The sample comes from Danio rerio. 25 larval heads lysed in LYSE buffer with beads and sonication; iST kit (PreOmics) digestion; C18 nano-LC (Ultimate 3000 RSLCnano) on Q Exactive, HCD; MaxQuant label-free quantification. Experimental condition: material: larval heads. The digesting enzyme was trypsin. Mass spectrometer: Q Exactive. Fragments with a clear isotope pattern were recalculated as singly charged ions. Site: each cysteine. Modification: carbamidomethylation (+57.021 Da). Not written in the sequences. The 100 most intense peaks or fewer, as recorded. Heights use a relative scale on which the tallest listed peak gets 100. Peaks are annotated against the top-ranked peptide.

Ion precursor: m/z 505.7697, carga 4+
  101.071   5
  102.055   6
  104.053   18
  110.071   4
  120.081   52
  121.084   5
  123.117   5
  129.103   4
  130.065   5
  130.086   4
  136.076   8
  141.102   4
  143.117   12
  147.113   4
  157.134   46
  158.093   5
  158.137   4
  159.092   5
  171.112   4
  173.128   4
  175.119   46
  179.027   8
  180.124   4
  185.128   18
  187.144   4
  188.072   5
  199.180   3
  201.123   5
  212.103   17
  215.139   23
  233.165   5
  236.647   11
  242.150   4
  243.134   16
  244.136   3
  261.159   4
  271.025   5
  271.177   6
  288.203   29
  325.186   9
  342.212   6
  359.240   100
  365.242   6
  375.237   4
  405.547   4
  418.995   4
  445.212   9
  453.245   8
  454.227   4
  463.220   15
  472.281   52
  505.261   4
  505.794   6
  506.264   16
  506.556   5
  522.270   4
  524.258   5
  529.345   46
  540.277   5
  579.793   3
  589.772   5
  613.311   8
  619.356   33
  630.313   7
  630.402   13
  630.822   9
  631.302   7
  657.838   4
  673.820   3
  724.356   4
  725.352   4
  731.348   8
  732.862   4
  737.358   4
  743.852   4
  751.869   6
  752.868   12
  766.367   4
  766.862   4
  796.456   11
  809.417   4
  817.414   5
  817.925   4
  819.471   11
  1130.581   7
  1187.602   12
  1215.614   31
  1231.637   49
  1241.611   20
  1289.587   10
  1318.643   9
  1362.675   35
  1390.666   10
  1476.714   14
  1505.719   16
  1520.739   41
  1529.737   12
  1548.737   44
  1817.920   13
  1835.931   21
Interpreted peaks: 175.119 = y1 +R, 288.203 = y2 +I, 359.240 = y3 +A, 180.124 = y3^2+, 529.345 = y5 +GL, 1835.931 = y17, 185.128 = b2 +AI, 1390.666 = b13, 1548.737 = b15 +TG, 158.093 = y1-NH3, 342.212 = y3-NH3, 1817.920 = y17-H2O, 1241.611 = b12-H2O, 157.134 = a2, 271.177 = a3, 1362.675 = a13, 1520.739 = a15, 242.150 = internal GLA, 101.071 = imm. Q, 104.053 = imm. M, 158.137 = a2 13C
Hits:
* AINEIIPLAQGTMTGLAIR + a calcium ion in place of two protons (+37.947 Da) (site open) (prob. 0.40)
Measured neutral mass: 2019.050 Da